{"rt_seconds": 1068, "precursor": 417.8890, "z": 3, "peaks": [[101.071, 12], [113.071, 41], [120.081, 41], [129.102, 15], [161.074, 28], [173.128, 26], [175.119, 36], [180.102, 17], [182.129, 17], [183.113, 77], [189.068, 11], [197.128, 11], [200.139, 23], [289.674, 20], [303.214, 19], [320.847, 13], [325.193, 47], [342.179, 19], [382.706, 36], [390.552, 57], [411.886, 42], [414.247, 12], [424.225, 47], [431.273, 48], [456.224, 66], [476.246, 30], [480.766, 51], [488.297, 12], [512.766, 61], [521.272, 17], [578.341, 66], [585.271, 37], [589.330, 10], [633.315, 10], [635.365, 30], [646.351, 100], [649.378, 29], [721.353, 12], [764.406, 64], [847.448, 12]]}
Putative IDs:
#1 QVLM[+15.9949]DAFQKR: 0.99
Modified residues: oxidation on M4 | Elemental formula: C54H90N16O16S | Calculated mass: 1250.6441 Da | Mass error: +0.8 ppm | Explained intensity: 60% | Cleavages seen: 8 of 9 | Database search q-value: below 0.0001 | From protein: Uncharacterized protein (Amuc_1473, B2UL22) | Residues: 249-258 | Organism: Akkermansia muciniphila
Explained peaks:
ion	m/z
a(1)	101.071
imm F	120.081
y(1)	175.119
a(2)	200.139
y(4)²⁺	289.674
y(2)	303.214
y(5)²⁺	325.193
y(8)³⁺	342.179
y(6)²⁺	382.706
parent-H2O³⁺	411.886
y(3)-NH3	414.247
y(7)-CH4SO²⁺	424.225
y(3)	431.273
y(7)²⁺	456.224
y(8)-CH4SO²⁺	480.766
y(8)²⁺	512.766
y(4)	578.341
b(5)-H2O	585.271
y(5)	649.378
y(6)	764.406
y(7)-CH4SO	847.448

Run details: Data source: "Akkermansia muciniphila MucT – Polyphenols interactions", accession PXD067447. The sample material stems from Akkermansia muciniphila ATCC BAA-835. Conditions of this sample: strain: MucT (ATCC BAA-835); material: cells; medium: basal medium; treatment: vehicle control; time: 21 h. The sample was digested using trypsin. Peptides were fragmented with HCD and the spectra were recorded on Orbitrap Exploris 480.